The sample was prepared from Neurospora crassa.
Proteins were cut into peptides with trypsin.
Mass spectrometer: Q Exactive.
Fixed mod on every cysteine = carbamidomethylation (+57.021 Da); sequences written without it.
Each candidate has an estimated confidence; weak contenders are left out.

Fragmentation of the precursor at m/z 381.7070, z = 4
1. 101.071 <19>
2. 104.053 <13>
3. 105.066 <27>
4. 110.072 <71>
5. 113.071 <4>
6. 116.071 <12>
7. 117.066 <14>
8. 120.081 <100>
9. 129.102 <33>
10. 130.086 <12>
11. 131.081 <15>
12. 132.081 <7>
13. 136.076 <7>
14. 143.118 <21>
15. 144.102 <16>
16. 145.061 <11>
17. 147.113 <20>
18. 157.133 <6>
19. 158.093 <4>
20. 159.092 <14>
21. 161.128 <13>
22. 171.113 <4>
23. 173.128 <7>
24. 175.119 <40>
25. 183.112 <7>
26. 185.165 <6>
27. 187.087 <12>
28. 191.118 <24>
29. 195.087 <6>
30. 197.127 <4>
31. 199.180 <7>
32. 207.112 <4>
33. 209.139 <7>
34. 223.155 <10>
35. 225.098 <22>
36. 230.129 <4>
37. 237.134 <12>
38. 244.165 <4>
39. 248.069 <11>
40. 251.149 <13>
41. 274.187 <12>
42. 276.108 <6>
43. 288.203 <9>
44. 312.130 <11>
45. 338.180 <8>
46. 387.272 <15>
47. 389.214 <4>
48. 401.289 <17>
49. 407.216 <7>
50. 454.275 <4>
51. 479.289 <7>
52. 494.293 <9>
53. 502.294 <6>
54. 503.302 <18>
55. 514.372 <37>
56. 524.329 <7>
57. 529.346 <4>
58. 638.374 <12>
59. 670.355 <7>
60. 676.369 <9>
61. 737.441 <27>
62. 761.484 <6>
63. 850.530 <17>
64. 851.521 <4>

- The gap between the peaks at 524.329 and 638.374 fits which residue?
  Peak-to-peak difference 114.045; matches asparagine (N), residue mass 114.043.

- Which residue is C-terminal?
  R = arginine.

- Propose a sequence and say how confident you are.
  GSAFSSHIVNHLVR - 99%

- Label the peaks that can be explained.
  120.081	imm. F
110.072	imm. H
175.119	y1
737.441	y6
850.530	y7
387.272	y3
117.066	a2
638.374	y5
274.187	y2
145.061	b2
312.130	SSH internal
494.293	y8++
338.180	SHI internal
524.329	y4
158.093	y1-NH3